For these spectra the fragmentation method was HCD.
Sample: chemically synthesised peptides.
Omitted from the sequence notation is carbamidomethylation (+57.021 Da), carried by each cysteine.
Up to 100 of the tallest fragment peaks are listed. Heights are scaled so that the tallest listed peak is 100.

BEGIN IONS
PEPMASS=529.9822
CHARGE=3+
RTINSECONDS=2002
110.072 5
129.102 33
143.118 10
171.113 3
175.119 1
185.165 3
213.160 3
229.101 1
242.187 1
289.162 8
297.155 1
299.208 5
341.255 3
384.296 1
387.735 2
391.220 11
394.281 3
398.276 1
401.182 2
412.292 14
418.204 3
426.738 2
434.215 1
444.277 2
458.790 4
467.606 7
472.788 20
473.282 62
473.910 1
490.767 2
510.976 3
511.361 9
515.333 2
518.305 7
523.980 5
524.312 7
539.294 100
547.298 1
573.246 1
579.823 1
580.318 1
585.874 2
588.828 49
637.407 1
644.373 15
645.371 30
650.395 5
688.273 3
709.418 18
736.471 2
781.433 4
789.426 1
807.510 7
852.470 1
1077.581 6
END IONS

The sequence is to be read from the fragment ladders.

The precursor is at m/z 529.9822, its charge is 3+, and its neutral mass is 1586.925 Da.

y series, read from the C-terminus, beginning at water plus a proton (19.018):
y1 175.119: +156.101 = R
y2 289.162: +114.043 = N
y3 418.204: +129.042 = E
y5 644.373: +226.169 = maybe L/I + L/I
y6 781.433: +137.060 = H
y7 852.470: +71.037 = A
y? 1077.581: +225.111 = a mass that would fit P + Q
What is left from the last y ion to MH+: 510.35 = a gap, not read here

Here is the b series, read from the N-terminus and starting from a proton (1.007):
b2 171.113: +170.106 = a mass that would fit A + V, or G + L/I
b3 299.208: +128.095 = K
b4 412.292: +113.084 = L/I
b5 511.361: +99.069 = V
b? 736.471: +225.110 = a mass that would fit P + Q
b? 807.510: +71.039 = A

The steps fix <170.106>KLV<225.110>AH<226.169>ENR, where a mass stands for residues that they leave open. Read L as L or I.

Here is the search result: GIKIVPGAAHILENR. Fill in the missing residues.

170.106 Da is GI, whose residues add up to 170.106.
225.110 Da is PGA, whose residues add up to 225.111.
226.169 Da is IL, whose residues add up to 226.168.
Total: 1586.926 Da calculated, 1586.925 Da from the precursor.

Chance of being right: 99%
Peak annotations: immonium H = 110.072, a2 = 143.118, b2 = 171.113, y1 = 175.119, internal IV-CO = 185.165, internal IV = 213.160, internal IK = 242.187, y2 = 289.162, internal PGAA = 297.155, b3 = 299.208, internal KIV = 341.255, a4 = 384.296, y6^2 = 391.220, b4-H2O = 394.281, y3-NH3 = 401.182, b4 = 412.292, y3 = 418.204, y7^2 = 426.738, internal PGAAH = 434.215, b10^2 = 472.788, y13^3 = 473.282, y9^2 = 490.767, y14^3 = 510.976, b5 = 511.361, prec-H2O^3 = 523.980, prec-NH3^3 = 524.312, y10^2 = 539.294, internal PGAAHI = 547.298, y11-H2O^2 = 579.823, y11-NH3^2 = 580.318, b12^2 = 585.874, y11^2 = 588.828, y5 = 644.373, y12^2 = 645.371, b13^2 = 650.395, y13^2 = 709.418, b8 = 736.471, y6 = 781.433, b9 = 807.510, y7 = 852.470, y10 = 1077.581